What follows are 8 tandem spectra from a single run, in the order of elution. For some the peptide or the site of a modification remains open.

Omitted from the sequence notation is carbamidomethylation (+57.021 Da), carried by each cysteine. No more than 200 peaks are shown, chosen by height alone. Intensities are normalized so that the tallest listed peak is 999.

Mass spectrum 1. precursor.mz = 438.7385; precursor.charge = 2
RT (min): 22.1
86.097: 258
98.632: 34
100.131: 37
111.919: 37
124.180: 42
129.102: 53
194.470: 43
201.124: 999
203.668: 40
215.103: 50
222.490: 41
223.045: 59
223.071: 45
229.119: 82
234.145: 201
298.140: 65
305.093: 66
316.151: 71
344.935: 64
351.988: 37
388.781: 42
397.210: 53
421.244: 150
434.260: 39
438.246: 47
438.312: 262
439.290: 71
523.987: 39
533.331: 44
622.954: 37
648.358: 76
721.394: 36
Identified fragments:
234.15 y2
434.26 y4
533.33 y5
648.36 y6
229.12 b2
129.10 y1-H2O
201.12 a2
316.15 a3
215.10 internal-DV
86.10 immonium L/I
Matches: {"DLDVTVSK": "confident"}
PTMs: none
Precursor mass error: +2.8 ppm
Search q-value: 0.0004
Organism: Sordaria macrospora

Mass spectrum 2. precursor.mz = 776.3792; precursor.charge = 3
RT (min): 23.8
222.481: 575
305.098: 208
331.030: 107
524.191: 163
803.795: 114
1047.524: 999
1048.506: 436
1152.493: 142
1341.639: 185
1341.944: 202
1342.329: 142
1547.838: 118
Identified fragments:
1047.52 y9
524.19 b4
1152.49 b11
Matches: {"(ac)-SCPHVGSANLSKPSPTNNVYR": "tentative"}

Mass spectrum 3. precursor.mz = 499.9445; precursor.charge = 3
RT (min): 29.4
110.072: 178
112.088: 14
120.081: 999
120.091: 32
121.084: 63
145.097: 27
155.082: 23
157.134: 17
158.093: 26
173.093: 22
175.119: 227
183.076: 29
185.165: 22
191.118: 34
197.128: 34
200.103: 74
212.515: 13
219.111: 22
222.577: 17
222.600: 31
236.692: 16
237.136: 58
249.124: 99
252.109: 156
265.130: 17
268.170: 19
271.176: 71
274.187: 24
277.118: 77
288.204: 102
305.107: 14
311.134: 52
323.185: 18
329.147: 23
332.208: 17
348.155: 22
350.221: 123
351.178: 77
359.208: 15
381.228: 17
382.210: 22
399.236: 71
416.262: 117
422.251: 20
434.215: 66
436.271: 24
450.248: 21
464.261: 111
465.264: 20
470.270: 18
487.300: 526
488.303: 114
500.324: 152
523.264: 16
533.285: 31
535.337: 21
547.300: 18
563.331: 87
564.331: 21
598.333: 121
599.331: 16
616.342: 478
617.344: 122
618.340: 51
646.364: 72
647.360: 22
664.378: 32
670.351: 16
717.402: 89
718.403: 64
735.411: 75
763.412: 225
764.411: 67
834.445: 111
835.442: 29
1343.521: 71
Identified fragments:
175.12 y1
288.20 y2
416.26 y3
487.30 y4
616.34 y5
763.41 y6
382.21 y6(2+)
834.45 y7
350.22 b3
464.26 b4
563.33 b5
664.38 b6
735.41 b7
158.09 y1-NH3
271.18 y2-NH3
399.24 y3-NH3
470.27 y4-NH3
598.33 y5-H2O
332.21 b3-H2O
646.36 b6-H2O
717.40 b7-H2O
359.21 b7-H2O(2+)
185.17 a2
535.34 a5
145.10 internal-TA-CO
155.08 internal-TA-H2O
173.09 internal-TA
200.10 internal-AQ
237.14 internal-VH
249.12 internal-FE-CO
252.11 internal-HN
277.12 internal-FE
311.13 internal-EAQ-H2O
329.15 internal-EAQ
348.16 internal-AFE
351.18 internal-VHN
450.25 internal-VHNV
110.07 immonium H
112.09 immonium R-NH3
120.08 immonium F
121.08 immonium F+i
465.26 b4+i
488.30 y4+i
564.33 b5+i
617.34 y5+i
718.40 b7-H2O+i
764.41 y6+i
835.44 y7+i
Matches: {"LVHNVTAFEAQIR": "confident"}
PTMs: none
Precursor mass error: +1.1 ppm
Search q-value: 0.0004
Organism: Sordaria macrospora

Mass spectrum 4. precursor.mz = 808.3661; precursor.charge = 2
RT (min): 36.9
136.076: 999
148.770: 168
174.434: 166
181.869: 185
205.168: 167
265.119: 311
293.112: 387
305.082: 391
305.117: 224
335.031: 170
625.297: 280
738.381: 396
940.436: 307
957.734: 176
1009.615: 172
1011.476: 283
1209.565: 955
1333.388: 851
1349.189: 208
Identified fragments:
625.30 y5
738.38 y6
940.44 y8
1011.48 y9
1209.57 y11
293.11 b2
265.12 a2
136.08 immonium Y
Matches: {"YENPTASDISESFR": "fairly confident"}
PTMs: none
Precursor mass error: +0.9 ppm
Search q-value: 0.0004
Organism: Sordaria macrospora

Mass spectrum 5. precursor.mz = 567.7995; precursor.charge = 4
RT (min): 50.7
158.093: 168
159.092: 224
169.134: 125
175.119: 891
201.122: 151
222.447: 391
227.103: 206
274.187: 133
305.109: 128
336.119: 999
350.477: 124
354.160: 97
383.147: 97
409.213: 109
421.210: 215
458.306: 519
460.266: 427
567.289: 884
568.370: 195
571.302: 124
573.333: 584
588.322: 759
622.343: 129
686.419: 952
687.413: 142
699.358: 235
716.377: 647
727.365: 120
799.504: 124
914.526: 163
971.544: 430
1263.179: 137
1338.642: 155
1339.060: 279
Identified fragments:
175.12 y1
274.19 y2
460.27 y3
588.32 y4
716.38 y5
622.34 b5
727.37 b12(2+)
158.09 y1-NH3
571.30 y4-NH3
699.36 y5-NH3
159.09 immonium W
Matches: {"RPPRDEFPEITDVQQWVR": "fairly confident"}
PTMs: none
Precursor mass error: +10.6 ppm
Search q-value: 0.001
Organism: Sordaria macrospora
Probable co-eluting peptide: YGDIIDIAVR, 2+, precursor 567.81. Ions: b3 336.12, y4 458.31, y5 573.33, y6 686.42, y7 799.50, y8 914.53, y9 971.54

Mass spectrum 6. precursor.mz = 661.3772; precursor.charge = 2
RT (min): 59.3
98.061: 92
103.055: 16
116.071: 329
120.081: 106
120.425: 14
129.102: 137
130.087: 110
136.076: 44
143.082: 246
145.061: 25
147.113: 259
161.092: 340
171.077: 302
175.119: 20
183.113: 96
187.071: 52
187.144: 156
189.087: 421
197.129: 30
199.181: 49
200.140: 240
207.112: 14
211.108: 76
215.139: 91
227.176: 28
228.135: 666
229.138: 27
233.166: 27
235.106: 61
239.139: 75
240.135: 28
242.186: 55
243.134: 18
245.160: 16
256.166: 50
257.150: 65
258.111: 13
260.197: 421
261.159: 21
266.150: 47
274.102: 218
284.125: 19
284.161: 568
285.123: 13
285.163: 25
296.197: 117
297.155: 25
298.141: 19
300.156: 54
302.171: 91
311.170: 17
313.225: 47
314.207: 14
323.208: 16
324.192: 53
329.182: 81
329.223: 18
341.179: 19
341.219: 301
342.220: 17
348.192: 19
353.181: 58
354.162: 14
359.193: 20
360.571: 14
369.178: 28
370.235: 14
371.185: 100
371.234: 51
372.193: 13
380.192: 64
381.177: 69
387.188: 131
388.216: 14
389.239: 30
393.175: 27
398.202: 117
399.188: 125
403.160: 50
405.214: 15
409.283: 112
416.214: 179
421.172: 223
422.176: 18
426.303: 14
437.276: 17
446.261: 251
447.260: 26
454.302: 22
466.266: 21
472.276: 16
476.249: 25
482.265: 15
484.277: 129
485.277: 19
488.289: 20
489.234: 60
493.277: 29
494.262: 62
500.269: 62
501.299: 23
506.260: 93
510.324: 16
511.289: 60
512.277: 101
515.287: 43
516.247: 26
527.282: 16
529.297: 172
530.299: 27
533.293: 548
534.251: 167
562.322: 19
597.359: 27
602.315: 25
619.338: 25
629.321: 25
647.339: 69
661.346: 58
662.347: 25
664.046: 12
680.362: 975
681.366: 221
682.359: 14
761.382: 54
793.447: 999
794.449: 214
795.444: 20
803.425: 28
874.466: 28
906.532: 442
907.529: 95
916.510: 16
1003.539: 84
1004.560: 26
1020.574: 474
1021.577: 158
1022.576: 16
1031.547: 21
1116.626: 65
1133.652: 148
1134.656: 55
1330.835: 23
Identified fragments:
147.11 y1
260.20 y2
389.24 y3
446.26 y4
533.29 y5
680.36 y6
793.45 y7
906.53 y8
1020.57 y9
1133.65 y10
189.09 b2
302.17 b3
416.21 b4
529.30 b5
129.10 y1-H2O
130.09 y1-NH3
242.19 y2-H2O
515.29 y5-H2O
1003.54 y9-NH3
1116.63 y10-NH3
171.08 b2-H2O
284.16 b3-H2O
398.20 b4-H2O
399.19 b4-NH3
511.29 b5-H2O
512.28 b5-NH3
161.09 a2
388.22 a4
145.06 internal-SG
187.07 internal-GE
187.14 internal-TL-CO
197.13 internal-TL-H2O
199.18 internal-LL-CO
200.14 internal-LN-CO
207.11 internal-FS-CO
215.14 internal-TL
227.18 internal-LL
228.14 internal-LN
233.17 internal-LF-CO
235.11 internal-FS
243.13 internal-EI
261.16 internal-LF
274.10 internal-SGE
300.16 internal-GEI
311.17 internal-TLN-H2O
329.18 internal-TLN
341.22 internal-LNL
348.19 internal-LFS
387.19 internal-SGEI
405.21 internal-LFSG
421.17 internal-FSGE
454.30 internal-LNLL
488.29 internal-NLLF
120.08 immonium F
229.14 internal-LN+i
285.16 b3-H2O+i
342.22 internal-LNL+i
422.18 internal-FSGE+i
447.26 y4+i
530.30 b5+i
681.37 y6+i
794.45 y7+i
907.53 y8+i
1021.58 y9+i
1022.58 y9+2i
1134.66 y10+i
Matches: {"STLNLLFSGEIK": "confident"}
PTMs: none
Precursor mass error: +8.3 ppm
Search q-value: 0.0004
Organism: Sordaria macrospora

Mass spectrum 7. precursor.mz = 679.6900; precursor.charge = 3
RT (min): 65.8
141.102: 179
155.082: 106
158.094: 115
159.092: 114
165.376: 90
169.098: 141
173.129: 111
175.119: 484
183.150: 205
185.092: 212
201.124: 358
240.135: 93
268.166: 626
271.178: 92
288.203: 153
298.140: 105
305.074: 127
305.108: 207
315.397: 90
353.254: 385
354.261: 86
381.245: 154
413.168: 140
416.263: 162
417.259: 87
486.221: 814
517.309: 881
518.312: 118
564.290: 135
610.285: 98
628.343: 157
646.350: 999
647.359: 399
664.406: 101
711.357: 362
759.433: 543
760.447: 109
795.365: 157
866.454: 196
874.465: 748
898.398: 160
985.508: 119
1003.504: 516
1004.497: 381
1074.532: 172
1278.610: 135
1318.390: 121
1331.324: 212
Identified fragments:
175.12 y1
288.20 y2
416.26 y3
517.31 y4
646.35 y5
759.43 y6
874.47 y7
1003.50 y8
1074.53 y9
268.17 b3
381.25 b4
664.41 b7
866.45 b9
1278.61 b13
158.09 y1-NH3
271.18 y2-NH3
628.34 y5-H2O
985.51 y8-H2O
353.25 a4
141.10 internal-PA-CO
155.08 internal-GP
169.10 internal-PA
185.09 internal-PS
298.14 internal-PAE
413.17 internal-DPAE
486.22 internal-PSVSD
354.26 a4+i
518.31 y4+i
647.36 y5+i
Matches: {"LGPLPSVSDPAEDLETQLR": "confident"}
PTMs: none
Precursor mass error: +2.7 ppm
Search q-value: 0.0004
Organism: Sordaria macrospora

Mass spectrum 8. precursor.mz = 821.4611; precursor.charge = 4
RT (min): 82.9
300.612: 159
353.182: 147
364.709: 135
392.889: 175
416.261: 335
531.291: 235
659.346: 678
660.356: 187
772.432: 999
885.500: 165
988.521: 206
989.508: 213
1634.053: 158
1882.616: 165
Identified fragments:
416.26 y4
531.29 y5
659.35 y6
772.43 y7
Matches: {"IVGASPQGQLVAAILHPNGNIAEFLLQDGLAR": "tentative"}

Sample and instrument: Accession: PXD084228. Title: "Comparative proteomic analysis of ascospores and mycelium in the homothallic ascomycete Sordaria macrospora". The sample derives from Sordaria macrospora. The study compares the proteomes of wild-type Sordaria macrospora sexual spores (ascospores) and vegetative mycelium to understand spore stress resistance. Three biological replicates per stage were analysed by label-free quantitative LC-MS after gel fractionation of each sample. Sample conditions: genotype: wild type; medium: SWG medium. Digested with trypsin. Acquisition: HCD on Q Exactive HF.